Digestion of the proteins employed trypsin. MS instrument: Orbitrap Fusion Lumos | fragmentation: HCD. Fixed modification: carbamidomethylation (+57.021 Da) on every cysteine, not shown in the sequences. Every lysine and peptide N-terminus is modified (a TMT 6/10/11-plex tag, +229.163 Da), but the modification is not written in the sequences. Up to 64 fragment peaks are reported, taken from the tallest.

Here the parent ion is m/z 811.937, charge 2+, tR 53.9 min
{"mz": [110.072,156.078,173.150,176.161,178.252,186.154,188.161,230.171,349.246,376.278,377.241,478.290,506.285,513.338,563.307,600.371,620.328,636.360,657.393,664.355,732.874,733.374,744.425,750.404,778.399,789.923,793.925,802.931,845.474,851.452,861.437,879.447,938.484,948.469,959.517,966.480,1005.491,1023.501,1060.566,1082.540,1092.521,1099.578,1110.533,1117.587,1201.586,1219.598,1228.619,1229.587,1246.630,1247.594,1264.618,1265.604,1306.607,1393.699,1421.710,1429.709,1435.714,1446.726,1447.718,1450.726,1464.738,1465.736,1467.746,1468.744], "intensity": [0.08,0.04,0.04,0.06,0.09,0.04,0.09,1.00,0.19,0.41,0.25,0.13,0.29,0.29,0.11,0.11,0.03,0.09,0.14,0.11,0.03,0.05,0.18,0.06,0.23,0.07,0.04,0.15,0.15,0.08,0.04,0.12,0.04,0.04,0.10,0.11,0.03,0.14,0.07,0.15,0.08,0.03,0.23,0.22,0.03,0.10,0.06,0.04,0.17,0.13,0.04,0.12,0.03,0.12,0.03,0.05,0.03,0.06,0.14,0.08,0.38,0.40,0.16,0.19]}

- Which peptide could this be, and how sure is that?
  FEGTNTSGSHK (99%)

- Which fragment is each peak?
  110.072 Imm-H, 230.171 tag ion, 349.246 a1, 376.278 y1, 377.241 b1, 478.290 a2, 506.285 b2, 513.338 y2, 563.307 b3, 600.371 y3, 636.360 a4, 657.393 y4, 664.355 b4, 744.425 y5, 750.404 a5, 778.399 b5, 802.931 p-18(2+), 845.474 y6, 851.452 a6, 861.437 b6-18, 879.447 b6, 938.484 a7, 948.469 b7-18, 959.517 y7, 966.480 b7, 1005.491 b8-18, 1023.501 b8, 1060.566 y8, 1082.540 a9, 1092.521 b9-18, 1099.578 y9-18, 1110.533 b9, 1117.587 y9, 1219.598 a10, 1228.619 y10-18, 1229.587 b10-18, 1246.630 y10, 1247.594 b10

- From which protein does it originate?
  tryptophan synthase (Dhaf_0861, B8FX38), residues 105 to 115.

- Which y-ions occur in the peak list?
  y1, y2, y3, y4, y5, y6, y7, y8, y9 and y10.

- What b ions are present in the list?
  b1, b2, b3, b4, b5, b6, b7, b8, b9 and b10.